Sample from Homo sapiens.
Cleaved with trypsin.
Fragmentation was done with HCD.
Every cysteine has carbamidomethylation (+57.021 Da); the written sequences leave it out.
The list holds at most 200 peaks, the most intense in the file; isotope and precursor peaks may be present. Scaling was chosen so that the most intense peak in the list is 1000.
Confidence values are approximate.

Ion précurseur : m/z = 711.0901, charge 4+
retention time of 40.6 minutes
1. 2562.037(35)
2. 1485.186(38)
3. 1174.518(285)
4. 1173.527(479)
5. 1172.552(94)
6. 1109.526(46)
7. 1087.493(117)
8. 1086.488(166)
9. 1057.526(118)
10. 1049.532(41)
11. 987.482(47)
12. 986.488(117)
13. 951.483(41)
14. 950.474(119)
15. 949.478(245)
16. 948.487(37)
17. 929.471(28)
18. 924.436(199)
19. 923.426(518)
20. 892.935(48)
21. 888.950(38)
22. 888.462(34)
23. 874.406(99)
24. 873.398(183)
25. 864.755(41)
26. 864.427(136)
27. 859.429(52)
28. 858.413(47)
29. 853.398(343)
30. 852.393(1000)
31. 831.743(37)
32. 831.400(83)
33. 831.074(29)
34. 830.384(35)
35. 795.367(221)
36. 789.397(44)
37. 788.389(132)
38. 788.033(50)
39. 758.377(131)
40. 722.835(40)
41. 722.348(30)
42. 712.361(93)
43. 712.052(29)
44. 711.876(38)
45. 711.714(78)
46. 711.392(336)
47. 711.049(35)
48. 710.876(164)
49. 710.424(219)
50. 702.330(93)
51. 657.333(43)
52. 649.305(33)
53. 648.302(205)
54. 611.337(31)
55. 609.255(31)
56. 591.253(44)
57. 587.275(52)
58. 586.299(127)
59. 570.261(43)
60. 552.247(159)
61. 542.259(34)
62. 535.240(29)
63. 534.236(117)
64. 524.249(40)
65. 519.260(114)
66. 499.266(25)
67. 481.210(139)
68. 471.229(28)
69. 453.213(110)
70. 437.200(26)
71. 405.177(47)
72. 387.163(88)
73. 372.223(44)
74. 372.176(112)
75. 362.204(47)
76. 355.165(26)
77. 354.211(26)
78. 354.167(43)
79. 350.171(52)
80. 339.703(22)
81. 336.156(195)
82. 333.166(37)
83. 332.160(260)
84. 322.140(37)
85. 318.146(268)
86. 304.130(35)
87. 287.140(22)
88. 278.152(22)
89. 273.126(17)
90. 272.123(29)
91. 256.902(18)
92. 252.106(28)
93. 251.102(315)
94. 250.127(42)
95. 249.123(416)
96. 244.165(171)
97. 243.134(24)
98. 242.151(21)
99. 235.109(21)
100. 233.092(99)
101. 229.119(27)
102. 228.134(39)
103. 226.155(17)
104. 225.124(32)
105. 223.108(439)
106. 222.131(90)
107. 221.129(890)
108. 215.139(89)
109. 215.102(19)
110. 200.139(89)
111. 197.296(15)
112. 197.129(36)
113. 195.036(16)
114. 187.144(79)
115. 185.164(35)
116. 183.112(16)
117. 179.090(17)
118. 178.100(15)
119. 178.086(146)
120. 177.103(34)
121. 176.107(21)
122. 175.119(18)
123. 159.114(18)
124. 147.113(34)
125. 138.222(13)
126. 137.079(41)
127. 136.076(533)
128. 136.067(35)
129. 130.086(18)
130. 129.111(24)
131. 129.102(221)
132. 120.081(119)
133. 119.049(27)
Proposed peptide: YSVLQQHAEANGVDGVDALDTASHTNK isolated at M+1 (85%)
PTMs: none; Chemical formula: C119H186N36O45; Theoretical neutral mass: 2839.3373 Da; Intensity explained: 23%; Backbone bonds with an ion: 14 of 26; From protein: Sortilin (SORT1, Q99523); Observed mass: 2840.331 Da (M+1 peak); Order not fixed by the main ion series: Y1-S2, L4-E9, A10-V13, D14-V16, T25-N26
Ions assigned: 136.076 is immonium Y, 223.108 is a2, 251.102 is b2, 332.160 is b3-H2O, 129.102 is y1-H2O, 873.398 is y8, 758.377 is y7, 586.299 is y5, 1057.526 is y10, 986.488 is y9, 874.406 is y8 13C, 233.092 is b2-H2O, 1172.552 is y11, 350.171 is b3, 892.935 is y18++, 362.204 is y3, 1109.526 is b10-H2O, 657.333 is y6, 137.079 is immonium Y 13C, 333.166 is b3-H2O 13C, 147.113 is y1, 722.348 is y14++, 272.123 is int(AEA), 831.074 is y24+++, 252.106 is b2 13C, 437.200 is y8++, 499.266 is y4, 130.086 is y1-NH3